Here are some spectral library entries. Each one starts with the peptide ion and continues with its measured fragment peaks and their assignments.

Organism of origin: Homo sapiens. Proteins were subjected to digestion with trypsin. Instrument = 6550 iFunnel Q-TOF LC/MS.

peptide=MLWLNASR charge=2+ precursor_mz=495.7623
"104.053","494" <immonium M>; "130.062","91"; "133.042","107"; "141.065","121"; "141.099","67";
"159.090","709" <immonium W>; "160.243","145"; "201.121","59"; "212.144","88"; "217.137","859" <a2+>;
"218.136","138"; "219.133","72"; "245.130","576" <b2+>; "254.151","89"; "262.119","131";
"262.151","320" <y2+>; "265.190","93"; "266.143","170"; "272.172","93"; "288.204","95";
"295.140","113"; "300.170","148" <internal-LW>; "301.110","80"; "301.127","63"; "333.187","320" <y3+>;
"341.219","169"; "357.548","103"; "358.177","78"; "365.184","164" <y6-NH3++>; "373.700","999" <y6++>;
"374.197","105"; "381.682","63"; "399.182","71"; "409.206","110"; "423.901","194";
"429.217","155" <y4-H2O+>; "430.236","90"; "430.744","261"; "431.205","289"; "434.188","122";
"444.889","72"; "445.678","132"; "447.230","275" <y4+>; "452.225","77"; "486.749","119";
"487.269","130"; "490.786","230"; "492.242","105"; "539.242","87"; "545.293","74";
"560.314","405" <y5+>; "570.335","69"; "605.798","98"; "606.188","197"; "616.988","63";
"646.371","72"; "658.339","69" <b5+>; "705.283","125"; "746.394","990" <y6+>; "774.918","118";
"804.844","86"; "859.483","335" <y7+>; "890.444","58"; "906.140","87"
Assignment confidence: near certain

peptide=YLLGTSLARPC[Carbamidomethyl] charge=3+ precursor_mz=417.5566
"101.106","256"; "129.063","134"; "129.100","113"; "130.065","139"; "171.110","125";
"179.045","86" <y1+>; "199.178","220"; "201.122","442"; "226.154","110"; "249.159","399" <a2+>;
"251.102","189"; "251.655","196"; "252.120","209" <y4++>; "273.156","177"; "276.102","440" <y2+>;
"277.154","354" <b2+>; "278.161","133"; "286.165","189"; "287.159","203"; "295.165","264";
"309.161","187"; "323.171","107"; "324.177","137"; "329.143","204"; "340.091","151";
"346.173","200"; "352.165","122"; "359.189","91" <internal-LGTS>; "362.202","155"; "385.242","98" <internal-LLGT>;
"393.169","216"; "393.701","100" <y7-H2O++>; "396.880","415"; "405.551","186"; "409.173","107";
"432.199","86" <y3+>; "435.225","137"; "445.281","152"; "447.260","298" <b4+>; "457.238","152";
"469.743","215"; "481.306","99"; "486.232","105"; "493.188","174"; "496.249","115";
"499.690","144"; "503.238","999" <y4+>; "530.132","107"; "538.665","179"; "541.215","91";
"553.259","173"; "557.343","109"; "589.335","105"; "604.297","102"; "609.334","289";
"616.321","223" <y5+>; "617.327","655" <b6-H2O+>; "624.231","151"; "626.305","90"; "630.715","119";
"638.384","86"; "805.397","100"; "812.488","92"; "843.409","86" <y8-H2O+>
Assignment confidence: near certain

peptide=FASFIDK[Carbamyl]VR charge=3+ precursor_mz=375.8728
"104.051","111"; "120.080","763" <immonium F>; "127.085","590"; "158.093","159" <y1-NH3+>; "172.116","157";
"175.117","557" <y1+>; "185.127","143"; "189.101","132"; "191.118","575" <a2+>; "213.112","135";
"214.629","251"; "218.150","176"; "219.111","427" <b2+>; "223.146","397" <y3++>; "269.681","145";
"272.146","255" <y4-NH3++>; "274.185","723" <y2+>; "280.661","331" <y4++>; "284.432","288"; "288.129","465" <b3-H2O+>;
"306.145","226" <b3+>; "307.144","130"; "343.769","129"; "361.188","137"; "361.823","256";
"402.281","294"; "405.692","91"; "407.206","258"; "408.225","160"; "411.741","89";
"419.226","104" <internal-ASFI>; "425.118","88"; "425.214","262" <a4+>; "428.261","274" <y3-NH3+>; "429.260","293";
"432.749","250"; "433.251","309"; "435.200","413" <b4-H2O+>; "436.229","111"; "444.728","211";
"445.286","183" <y3+>; "453.212","556" <b4+>; "454.254","250" <y7++>; "455.593","218"; "461.757","194";
"463.210","90"; "463.744","139"; "467.265","98"; "477.881","121"; "480.243","113";
"481.262","307" <y8-NH3++>; "507.741","138"; "516.237","191"; "517.327","152"; "536.782","141";
"543.285","340" <y4-NH3+>; "544.227","111"; "544.279","304"; "546.282","206"; "560.314","999" <y4+>;
"567.298","101"; "570.299","196"; "873.455","103"; "890.466","96" <y7-NH3+>
Assignment confidence: very likely

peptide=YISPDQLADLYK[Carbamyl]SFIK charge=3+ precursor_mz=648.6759
"120.080","183" <immonium F>; "127.084","186"; "130.085","174" <y1-NH3+>; "136.075","999" <immonium Y>; "147.113","152" <y1+>;
"201.121","198"; "212.105","187"; "227.175","121"; "241.125","173"; "249.159","286" <a2+>;
"260.194","174" <y2+>; "277.153","999" <b2+>; "300.156","353" <internal-LAD>; "328.109","159"; "333.205","231" <y5++>;
"364.185","219" <b3+>; "395.204","145"; "414.728","146" <y6++>; "428.211","227" <internal-DQLA>; "444.726","379";
"486.535","366"; "494.300","154" <y4+>; "496.012","111"; "502.236","216"; "502.810","185";
"510.219","102"; "524.242","120"; "565.224","168"; "566.284","149"; "597.258","189";
"611.850","113" <y10-H2O++>; "612.295","132"; "613.233","154"; "630.589","202"; "665.407","289" <y5+>;
"675.377","322"; "704.321","223" <b6+>; "705.327","268"; "727.329","257"; "738.103","316";
"744.404","317"; "753.365","99"; "755.323","110"; "771.425","310"; "785.395","145";
"785.457","179"; "791.417","242"; "811.433","205" <y6-NH3+>; "813.920","177"; "817.922","268";
"820.706","103"; "825.922","150" <y14-NH3++>; "829.460","337"; "834.438","397" <y14++>; "861.364","177";
"979.507","139"; "986.512","113"; "1003.465","331" <b9+>; "1003.502","317"; "1005.553","112";
"1020.494","120"; "1039.548","144" <y8-NH3+>; "1057.571","311"; "1391.678","126"
Assignment confidence: very likely